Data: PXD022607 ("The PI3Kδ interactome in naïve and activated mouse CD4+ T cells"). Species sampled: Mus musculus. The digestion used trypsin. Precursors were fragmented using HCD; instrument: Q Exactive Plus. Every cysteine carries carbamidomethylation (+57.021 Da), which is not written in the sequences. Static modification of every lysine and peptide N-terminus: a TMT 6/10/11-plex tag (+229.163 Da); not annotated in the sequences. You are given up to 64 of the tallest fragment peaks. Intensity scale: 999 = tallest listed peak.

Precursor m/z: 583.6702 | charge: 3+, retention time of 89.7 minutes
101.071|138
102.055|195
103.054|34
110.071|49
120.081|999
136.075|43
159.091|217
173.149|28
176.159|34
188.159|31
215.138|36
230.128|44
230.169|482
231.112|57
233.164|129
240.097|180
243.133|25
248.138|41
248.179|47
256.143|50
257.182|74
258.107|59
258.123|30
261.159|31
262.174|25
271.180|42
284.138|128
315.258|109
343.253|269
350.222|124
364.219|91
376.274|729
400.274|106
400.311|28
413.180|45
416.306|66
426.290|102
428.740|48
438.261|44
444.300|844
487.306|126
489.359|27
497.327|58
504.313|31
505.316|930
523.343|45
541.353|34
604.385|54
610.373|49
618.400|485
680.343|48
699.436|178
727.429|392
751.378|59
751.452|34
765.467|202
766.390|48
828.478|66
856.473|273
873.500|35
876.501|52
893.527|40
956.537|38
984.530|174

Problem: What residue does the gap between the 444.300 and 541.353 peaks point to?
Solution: The difference is 97.053, which corresponds to proline (P), residue mass 97.053.

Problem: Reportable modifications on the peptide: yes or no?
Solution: None to report.

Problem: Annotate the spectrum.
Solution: 376.274 y1 +K, 505.316 y2 +E, 618.400 y3 +L, 765.467 y4 +F, 893.527 y5 +Q, 343.253 b1 +L, 444.300 b2 +T, 541.353 b3 +P, 727.429 b4 +W, 856.473 b5 +E, 984.530 b6 +Q, 487.306 y2-H2O, 876.501 y5-NH3, 438.261 y5-H2O²⁺, 426.290 b2-H2O, 523.343 b3-H2O, 315.258 a1, 416.306 a2, 699.436 a4, 828.478 a5, 956.537 a6, 215.138 internal-LE-CO, 233.164 internal-FL-CO, 240.097 internal-EQ-H2O, 243.133 internal-LE, 256.143 internal-PW-CO, 258.107 internal-EQ, 261.159 internal-FL, 284.138 internal-PW, 413.180 internal-PWE, 101.071 immonium Q, 102.055 immonium E, 120.081 immonium F, 159.091 immonium W, 230.169 whole tag

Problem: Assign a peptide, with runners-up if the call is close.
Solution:
1. LTPWEQFLEK (prob. 0.99)

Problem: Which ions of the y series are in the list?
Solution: y1, y2, y3, y4 and y5.

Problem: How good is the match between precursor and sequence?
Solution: Calculation gives m/z 583.6711, hence an error of -1.5 ppm.

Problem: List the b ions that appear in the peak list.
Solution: b1, b2, b3, b4, b5 and b6.

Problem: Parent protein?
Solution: ESF1 homolog (Esf1, Q3V1V3), residues 623 to 632.